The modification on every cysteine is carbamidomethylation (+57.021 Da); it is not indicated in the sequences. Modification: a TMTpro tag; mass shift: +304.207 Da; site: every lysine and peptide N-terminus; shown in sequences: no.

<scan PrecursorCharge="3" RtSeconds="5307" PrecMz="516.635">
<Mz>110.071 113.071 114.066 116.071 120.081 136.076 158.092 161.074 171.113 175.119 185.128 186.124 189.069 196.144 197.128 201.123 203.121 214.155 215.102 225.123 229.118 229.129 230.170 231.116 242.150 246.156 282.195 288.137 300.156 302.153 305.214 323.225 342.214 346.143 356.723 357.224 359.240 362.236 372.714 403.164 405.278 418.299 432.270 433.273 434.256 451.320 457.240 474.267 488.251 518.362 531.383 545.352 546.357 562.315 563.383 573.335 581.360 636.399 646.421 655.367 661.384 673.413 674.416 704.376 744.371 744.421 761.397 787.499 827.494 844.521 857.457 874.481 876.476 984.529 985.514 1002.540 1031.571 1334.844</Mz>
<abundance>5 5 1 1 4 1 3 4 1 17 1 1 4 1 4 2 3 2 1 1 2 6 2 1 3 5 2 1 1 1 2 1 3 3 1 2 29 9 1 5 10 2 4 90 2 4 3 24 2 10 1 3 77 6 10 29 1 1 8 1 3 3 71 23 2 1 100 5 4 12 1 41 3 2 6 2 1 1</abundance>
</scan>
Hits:
1. GALQLGMVDIAR (secure)
Mods: only the fixed ones
Molecular formula: C61[13C]7H119N17[15N]2O19S
Calculated mass: 1546.8826 Da
Source protein: HECT domain E3 ubiquitin protein ligase 4 (Hectd4, A0A8I5ZZM0)
Position in protein: 2795-2806
Species: Rattus norvegicus
Observed mass: 1546.883 Da
Stretches of unproven order: none
Fragment assignments:
- 158.092: y1-NH3
- 161.074: int(GM-CO)
- 171.113: int(LG)
- 175.119: y1
- 185.128: int(AL)
- 189.069: int(GM)
- 201.123: int(DI-CO)
- 203.121: int(MV-CO)
- 214.155: int(LQ-CO)
- 215.102: int(VD)
- 229.118: int(DI)
- 229.129: y2-NH3
- 231.116: int(MV)
- 242.150: int(LQ)
- 246.156: y2
- 288.137: int(GMV)
- 300.156: int(DIA)
- 302.153: int(LGM)
- 305.214: cleaved tag
- 342.214: y3-NH3
- 346.143: int(MVD)
- 359.240: y3
- 362.236: b1
- 403.164: int(GMVD)
- 405.278: a2
- 433.273: b2
- 457.240: y4-NH3
- 474.267: y4
- 518.362: a3
- 546.357: b3
- 573.335: y5
- 646.421: a4
- 674.416: b4
- 704.376: y6
- 744.371: y7-NH3
- 761.397: y7
- 787.499: b5
- 827.494: b6-NH3
- 844.521: b6
- 857.457: y8-NH3
- 874.481: y8
- 984.529: y9-H2O
- 985.514: y9-NH3
- 1002.540: y9

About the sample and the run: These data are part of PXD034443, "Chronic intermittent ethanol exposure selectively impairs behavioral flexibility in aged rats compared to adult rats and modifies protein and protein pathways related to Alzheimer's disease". The sample was sourced from Rattus norvegicus. The sample: material: hippocampus; time: young adult (8 weeks old at start); tmt mix: ethanol gavage and water gavage rats; fraction: 9. The digesting enzyme was trypsin. Data acquired on Q Exactive HF.